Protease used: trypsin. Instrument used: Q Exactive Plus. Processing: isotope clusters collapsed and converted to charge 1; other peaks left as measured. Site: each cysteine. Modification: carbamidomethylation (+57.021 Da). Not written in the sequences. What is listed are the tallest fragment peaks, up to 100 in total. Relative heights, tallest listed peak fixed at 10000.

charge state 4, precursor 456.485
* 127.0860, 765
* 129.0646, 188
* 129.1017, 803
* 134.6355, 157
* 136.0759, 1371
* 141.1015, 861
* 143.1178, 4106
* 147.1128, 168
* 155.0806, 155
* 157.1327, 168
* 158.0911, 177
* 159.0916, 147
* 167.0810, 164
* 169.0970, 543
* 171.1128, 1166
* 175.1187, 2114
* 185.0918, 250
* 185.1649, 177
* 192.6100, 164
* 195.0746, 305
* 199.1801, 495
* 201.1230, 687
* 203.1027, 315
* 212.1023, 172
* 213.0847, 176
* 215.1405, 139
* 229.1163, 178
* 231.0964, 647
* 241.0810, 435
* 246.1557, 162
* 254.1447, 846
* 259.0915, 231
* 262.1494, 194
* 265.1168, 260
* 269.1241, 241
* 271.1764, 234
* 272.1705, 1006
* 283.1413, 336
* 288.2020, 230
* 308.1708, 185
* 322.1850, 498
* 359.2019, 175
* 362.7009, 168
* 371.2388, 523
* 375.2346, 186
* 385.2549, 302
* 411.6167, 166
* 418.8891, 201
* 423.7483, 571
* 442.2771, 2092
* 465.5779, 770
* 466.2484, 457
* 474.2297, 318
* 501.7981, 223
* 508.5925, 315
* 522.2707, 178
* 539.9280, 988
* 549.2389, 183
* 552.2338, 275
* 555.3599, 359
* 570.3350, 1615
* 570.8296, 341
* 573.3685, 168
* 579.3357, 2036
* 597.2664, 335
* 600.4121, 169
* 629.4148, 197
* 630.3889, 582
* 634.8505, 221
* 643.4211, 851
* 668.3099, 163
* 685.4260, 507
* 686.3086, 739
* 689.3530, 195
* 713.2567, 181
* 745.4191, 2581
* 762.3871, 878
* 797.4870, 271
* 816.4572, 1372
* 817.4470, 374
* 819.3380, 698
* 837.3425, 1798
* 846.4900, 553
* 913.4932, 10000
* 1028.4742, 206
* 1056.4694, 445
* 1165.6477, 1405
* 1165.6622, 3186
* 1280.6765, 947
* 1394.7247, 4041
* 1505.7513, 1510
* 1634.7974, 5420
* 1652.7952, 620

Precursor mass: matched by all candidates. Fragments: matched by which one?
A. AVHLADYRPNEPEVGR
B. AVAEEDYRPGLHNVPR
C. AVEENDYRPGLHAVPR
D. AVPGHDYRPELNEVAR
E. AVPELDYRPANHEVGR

Final answer: C, AVEENDYRPGLHAVPR. The b and y ions that match come to 4 for A, 5 for B, 16 for C, 4 for D and 3 for E.

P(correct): 99%
Fragment ions:
y14-H2O	1634.7974
a2	143.1178
y12	1394.7247
y10	1165.6622
y1	175.1187
y4	442.2771
y5	579.3357
y13-H2O	1505.7513
imm(Y)	136.0759
b2	171.1128
y2	272.1705
y11	1280.6765
y13++	762.3871
y12+++	465.5779
internal PG-CO	127.0860
internal VE-CO	201.1230
internal EE-CO	231.0964
y14	1652.7952
y8++	423.7483
y8	846.4900
y3	371.2388
internal LHA	322.1850
b9-H2O	1056.4694
internal EE-H2O	241.0810
y13+++	508.5925
internal EE	259.0915
y9++	501.7981
y12-NH3++	689.3530
internal GLH	308.1708
internal NDYR	549.2389
internal VE	229.1163
y1-NH3	158.0911
internal PG	155.0806